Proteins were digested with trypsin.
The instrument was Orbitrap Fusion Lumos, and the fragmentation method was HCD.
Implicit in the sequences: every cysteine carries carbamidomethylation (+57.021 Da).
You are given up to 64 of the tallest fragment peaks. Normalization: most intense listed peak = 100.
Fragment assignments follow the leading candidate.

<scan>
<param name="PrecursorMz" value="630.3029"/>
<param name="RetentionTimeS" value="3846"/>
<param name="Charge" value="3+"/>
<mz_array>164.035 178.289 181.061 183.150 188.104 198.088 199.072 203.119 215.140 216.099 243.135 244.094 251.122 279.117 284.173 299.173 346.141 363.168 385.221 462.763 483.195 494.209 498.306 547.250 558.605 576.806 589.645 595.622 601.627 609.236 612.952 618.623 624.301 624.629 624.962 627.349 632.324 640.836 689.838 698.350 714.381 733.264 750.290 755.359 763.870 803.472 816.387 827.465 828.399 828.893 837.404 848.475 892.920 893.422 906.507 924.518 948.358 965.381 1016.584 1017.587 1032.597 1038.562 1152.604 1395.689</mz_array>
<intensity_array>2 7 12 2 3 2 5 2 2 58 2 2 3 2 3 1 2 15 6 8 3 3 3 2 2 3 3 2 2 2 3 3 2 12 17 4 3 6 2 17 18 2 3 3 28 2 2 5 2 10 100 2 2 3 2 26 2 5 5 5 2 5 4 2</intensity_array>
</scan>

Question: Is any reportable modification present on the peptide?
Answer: No, none to report.

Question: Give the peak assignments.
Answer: [(284.173, "y2+"), (385.221, "y3+"), (498.306, "y4+"), (627.349, "y5+"), (714.381, "y6+"), (827.465, "y7+"), (924.518, "y8+"), (462.763, "y8++"), (1038.562, "y9+"), (1152.604, "y10+"), (576.806, "y10++"), (640.836, "y11++"), (1395.689, "y12+"), (698.350, "y12++"), (763.870, "y13++"), (837.404, "y14++"), (558.605, "y14+++"), (216.099, "b2+"), (363.168, "b3+"), (494.209, "b4+"), (609.236, "b5+"), (965.381, "b8+"), (906.507, "y8-H2O+"), (632.324, "y11-NH3++"), (689.838, "y12-NH3++"), (755.359, "y13-NH3++"), (828.399, "y14-H2O++"), (828.893, "y14-NH3++"), (892.920, "y15-NH3++"), (198.088, "b2-H2O+"), (199.072, "b2-NH3+"), (346.141, "b3-NH3+"), (948.358, "b8-NH3+"), (188.104, "a2+"), (624.301, "precursor-H2O+++"), (624.629, "precursor-NH3+++"), (215.140, "internal IT"), (243.135, "internal EI"), (244.094, "internal DQ"), (251.122, "internal FM-CO"), (279.117, "internal FM"), (624.962, "precursor-NH3+++ M+1"), (893.422, "y15-NH3++ M+1")]

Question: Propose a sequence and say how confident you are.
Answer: {"SQFMDQNNPLSEITHK": "very high"}